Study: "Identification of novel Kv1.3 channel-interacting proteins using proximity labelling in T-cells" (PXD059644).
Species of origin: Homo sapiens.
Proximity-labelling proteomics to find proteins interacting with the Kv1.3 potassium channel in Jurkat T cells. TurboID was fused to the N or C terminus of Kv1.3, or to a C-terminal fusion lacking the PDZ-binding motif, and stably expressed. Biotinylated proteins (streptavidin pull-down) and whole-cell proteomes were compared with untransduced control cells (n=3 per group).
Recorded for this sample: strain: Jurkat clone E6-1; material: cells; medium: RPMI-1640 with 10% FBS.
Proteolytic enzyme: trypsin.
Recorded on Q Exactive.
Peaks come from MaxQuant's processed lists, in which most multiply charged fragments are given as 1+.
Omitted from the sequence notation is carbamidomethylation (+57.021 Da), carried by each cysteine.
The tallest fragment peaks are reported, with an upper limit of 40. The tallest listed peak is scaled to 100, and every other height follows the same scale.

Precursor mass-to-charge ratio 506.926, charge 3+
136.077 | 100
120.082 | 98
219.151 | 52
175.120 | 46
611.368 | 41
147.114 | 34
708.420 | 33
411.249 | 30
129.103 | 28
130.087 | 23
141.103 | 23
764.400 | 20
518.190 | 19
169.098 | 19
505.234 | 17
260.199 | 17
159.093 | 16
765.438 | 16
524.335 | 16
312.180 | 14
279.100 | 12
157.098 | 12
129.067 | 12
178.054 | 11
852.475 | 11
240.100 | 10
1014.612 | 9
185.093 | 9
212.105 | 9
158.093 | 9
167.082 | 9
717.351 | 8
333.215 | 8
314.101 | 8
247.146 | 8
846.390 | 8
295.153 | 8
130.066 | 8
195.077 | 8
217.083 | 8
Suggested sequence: FVPAEM[+15.9949]GTHTVSVK (tentative)
Peaks accounted for:
Imm-F	120.082
y_1-H2O	129.103
y_1-NH3	130.087
y_1	147.114
a_2	219.151
b_2	247.146
y_3	333.215